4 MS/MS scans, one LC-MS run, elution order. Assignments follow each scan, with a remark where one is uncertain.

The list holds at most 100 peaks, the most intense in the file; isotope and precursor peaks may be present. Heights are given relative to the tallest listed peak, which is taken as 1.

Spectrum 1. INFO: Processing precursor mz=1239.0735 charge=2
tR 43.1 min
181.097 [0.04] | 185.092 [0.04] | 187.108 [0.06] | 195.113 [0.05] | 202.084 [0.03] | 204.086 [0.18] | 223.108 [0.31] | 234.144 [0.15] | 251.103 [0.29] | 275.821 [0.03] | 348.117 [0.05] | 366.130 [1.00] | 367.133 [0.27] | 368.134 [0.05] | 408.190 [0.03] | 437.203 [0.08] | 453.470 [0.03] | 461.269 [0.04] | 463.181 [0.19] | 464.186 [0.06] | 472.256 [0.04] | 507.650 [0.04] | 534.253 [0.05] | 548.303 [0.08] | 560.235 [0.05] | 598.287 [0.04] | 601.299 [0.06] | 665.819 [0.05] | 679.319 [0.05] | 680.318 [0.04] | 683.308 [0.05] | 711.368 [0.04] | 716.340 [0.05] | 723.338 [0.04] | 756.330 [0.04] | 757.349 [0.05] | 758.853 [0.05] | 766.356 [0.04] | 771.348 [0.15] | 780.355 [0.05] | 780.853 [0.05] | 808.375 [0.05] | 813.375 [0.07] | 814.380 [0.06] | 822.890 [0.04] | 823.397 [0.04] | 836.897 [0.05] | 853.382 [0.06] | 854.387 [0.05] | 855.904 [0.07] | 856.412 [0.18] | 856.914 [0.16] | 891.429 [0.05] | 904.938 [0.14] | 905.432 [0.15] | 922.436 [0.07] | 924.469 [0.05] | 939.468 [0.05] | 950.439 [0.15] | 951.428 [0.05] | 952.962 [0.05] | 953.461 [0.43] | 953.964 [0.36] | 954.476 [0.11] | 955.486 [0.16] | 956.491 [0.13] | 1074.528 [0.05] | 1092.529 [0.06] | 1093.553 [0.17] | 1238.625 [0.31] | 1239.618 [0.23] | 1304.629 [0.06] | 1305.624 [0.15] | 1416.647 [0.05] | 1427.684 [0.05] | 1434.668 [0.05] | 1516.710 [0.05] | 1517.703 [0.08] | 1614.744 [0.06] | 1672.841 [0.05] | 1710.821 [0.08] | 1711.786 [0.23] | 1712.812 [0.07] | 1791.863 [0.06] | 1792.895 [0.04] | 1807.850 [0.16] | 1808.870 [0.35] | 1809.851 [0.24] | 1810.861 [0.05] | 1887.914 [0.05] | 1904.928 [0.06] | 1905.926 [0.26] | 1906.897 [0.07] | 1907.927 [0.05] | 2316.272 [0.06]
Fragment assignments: y11 = 1305.624, y17 = 1906.897, b8 = 757.349, b9 = 856.412, b15 = 1427.684, b18(2+) = 922.436
Best hit: GPEVTSQ(deam)GVQTSSPAC(cam)KQEKDDK
How sure: tentative, 45%
Precursor neutral mass: 2476.132 Da

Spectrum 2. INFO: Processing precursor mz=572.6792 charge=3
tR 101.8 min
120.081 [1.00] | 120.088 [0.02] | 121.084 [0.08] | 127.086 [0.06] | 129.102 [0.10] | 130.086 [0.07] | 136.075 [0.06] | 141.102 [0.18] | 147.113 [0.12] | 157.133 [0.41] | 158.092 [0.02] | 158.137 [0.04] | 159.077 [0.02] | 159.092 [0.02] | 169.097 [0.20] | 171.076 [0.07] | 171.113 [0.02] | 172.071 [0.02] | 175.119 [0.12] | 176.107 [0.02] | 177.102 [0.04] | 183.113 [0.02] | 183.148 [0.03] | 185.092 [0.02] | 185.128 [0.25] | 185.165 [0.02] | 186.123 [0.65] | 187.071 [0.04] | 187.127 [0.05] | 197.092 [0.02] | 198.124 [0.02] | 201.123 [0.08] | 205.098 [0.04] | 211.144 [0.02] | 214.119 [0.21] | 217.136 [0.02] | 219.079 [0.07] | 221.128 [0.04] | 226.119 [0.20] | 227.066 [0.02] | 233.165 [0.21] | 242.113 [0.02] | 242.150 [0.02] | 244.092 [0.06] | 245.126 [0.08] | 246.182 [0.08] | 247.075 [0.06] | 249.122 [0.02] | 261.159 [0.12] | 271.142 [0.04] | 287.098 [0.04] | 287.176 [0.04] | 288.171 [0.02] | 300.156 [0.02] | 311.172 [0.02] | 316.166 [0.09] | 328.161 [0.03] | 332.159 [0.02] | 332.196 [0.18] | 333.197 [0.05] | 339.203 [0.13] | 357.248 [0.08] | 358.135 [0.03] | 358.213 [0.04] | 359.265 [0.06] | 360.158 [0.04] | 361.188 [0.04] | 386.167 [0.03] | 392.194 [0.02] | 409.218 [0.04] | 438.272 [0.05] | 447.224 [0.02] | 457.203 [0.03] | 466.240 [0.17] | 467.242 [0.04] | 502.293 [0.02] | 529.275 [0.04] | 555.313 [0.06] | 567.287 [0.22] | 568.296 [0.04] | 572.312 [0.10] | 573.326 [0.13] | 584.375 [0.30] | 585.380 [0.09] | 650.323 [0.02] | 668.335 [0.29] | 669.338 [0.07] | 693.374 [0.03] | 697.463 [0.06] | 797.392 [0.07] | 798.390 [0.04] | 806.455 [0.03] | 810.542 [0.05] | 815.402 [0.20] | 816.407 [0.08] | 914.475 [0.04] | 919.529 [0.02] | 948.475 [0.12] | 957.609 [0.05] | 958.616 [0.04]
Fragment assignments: y1 = 147.113, y2 = 246.182, y3 = 359.265, y5 = 584.375, y6 = 697.463, y7 = 810.542, y8 = 957.609, b2 = 214.119, b3 = 328.161, y1-H2O = 129.102, y1-NH3 = 130.086, b2-NH3 = 197.092, b4-H2O = 409.218, a2 = 186.123, internal IPQ = 339.203, internal NVF = 361.188, internal PQIV = 438.272, immonium F = 120.081, immonium F+i = 121.084, a2+i = 187.127, y5+i = 585.380, y8+i = 958.616
Best hit: NVNVFK(cam)FIIPQIVK
How sure: tentative, 55%
Precursor neutral mass: 1715.016 Da

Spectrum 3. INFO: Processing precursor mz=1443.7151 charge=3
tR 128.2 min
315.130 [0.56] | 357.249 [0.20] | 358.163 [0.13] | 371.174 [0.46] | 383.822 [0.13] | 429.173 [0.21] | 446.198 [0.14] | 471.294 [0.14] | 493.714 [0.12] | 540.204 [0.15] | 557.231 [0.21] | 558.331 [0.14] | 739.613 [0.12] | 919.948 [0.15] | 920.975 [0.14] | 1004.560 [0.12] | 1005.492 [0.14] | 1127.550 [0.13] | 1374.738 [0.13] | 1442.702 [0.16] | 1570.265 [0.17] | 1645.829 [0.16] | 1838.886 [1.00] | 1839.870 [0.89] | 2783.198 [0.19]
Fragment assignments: y3 = 357.249, y4 = 471.294, y16 = 1838.886, y16(2+) = 919.948, b3 = 315.130, b4 = 429.173, b5 = 557.231, b5-NH3 = 540.204, internal PLC(cam) = 371.174
Best hit: NEANQPLC(cam)LPALLIYTEASDYIPDDHQDYAEALINPIK via the M+1 peak
How sure: tentative, 60%
Precursor neutral mass: 4328.123 Da (M+1 peak)

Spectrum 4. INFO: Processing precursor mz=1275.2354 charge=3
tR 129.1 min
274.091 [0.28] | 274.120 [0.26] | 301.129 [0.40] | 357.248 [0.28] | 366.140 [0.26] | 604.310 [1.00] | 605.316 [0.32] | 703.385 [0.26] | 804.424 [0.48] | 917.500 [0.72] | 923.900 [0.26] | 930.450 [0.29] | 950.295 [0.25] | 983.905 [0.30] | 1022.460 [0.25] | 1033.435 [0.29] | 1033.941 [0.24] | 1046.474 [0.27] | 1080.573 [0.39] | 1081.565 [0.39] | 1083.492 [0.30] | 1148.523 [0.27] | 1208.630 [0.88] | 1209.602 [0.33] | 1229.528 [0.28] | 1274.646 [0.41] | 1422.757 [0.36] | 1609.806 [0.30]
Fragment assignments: y3 = 357.248, y5 = 604.310, y7 = 804.424, y8 = 917.500, y9 = 1080.573, y10 = 1208.630, y12 = 1422.757, internal C(cam)L = 274.120, internal NW = 301.129, y5+i = 605.316
Best hit: LIEC(cam)TDTFC(cam)TYDDYNWDWTLQYLTVSC(cam)LPK via the M+3 peak
How sure: leaning, 75%
Lower-ranked matches: LIEC(cam)TDTFC(cam)TYDDYN(deam)WDWTLQYLTVSC(cam)LPK via the M+2 peak, doubtful, 10%
The extra dalton could be deamidation or an isotope peak.
Precursor neutral mass: 3822.684 Da (M+3 peak)

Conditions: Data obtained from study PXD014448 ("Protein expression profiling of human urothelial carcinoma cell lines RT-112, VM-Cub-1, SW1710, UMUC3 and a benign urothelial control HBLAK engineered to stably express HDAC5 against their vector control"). The biological material was derived from Homo sapiens. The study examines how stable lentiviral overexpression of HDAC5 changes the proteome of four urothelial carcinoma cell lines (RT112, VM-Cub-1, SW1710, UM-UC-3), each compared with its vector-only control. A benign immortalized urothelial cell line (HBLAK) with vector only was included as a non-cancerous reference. Conditions of this sample: strain: VM-CUB-1; material: cultured cells; genotype: HDAC5 overexpression (lentiviral); health: urothelial carcinoma; medium: DMEM GlutaMAX with 10% fetal calf serum. The peptides result from digestion with trypsin. For these measurements the instrument was Q Exactive and fragmentation was done by HCD.